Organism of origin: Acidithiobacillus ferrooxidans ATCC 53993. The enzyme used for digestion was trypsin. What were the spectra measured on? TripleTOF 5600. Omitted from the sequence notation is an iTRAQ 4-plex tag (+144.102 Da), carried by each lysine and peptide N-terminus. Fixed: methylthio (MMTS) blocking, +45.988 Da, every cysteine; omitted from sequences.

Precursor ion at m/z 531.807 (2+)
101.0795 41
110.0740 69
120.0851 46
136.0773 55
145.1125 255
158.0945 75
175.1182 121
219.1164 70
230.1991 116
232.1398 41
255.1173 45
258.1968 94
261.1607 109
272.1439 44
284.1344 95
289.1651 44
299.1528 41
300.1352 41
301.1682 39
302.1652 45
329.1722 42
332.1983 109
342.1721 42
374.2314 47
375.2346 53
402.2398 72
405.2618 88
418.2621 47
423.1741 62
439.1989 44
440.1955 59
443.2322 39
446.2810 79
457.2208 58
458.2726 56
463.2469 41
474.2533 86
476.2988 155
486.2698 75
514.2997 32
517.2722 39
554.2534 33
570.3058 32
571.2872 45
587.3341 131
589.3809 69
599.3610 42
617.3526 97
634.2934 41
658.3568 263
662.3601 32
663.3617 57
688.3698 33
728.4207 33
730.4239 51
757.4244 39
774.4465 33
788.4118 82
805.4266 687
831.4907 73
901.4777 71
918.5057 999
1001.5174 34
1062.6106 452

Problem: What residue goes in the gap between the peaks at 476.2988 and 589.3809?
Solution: Gap: 113.0821 | Match: leucine or isoleucine (L/I) | Residue mass: 113.0841

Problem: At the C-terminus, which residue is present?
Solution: R, that is, arginine.

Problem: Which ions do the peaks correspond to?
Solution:
175.1182 → y1
289.1651 → y2
587.3341 → y5
658.3568 → y6
805.4266 → y7
258.1968 → b1
405.2618 → b2
476.2988 → b3
589.3809 → b4
158.0945 → y1-NH3
457.2208 → y4-NH3
570.3058 → y5-NH3
788.4118 → y7-NH3
757.4244 → b6-NH3
230.1991 → a1
1062.6106 → p
332.1983 → internal-FAL

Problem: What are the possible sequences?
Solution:
1. IFALQGNR (0.99)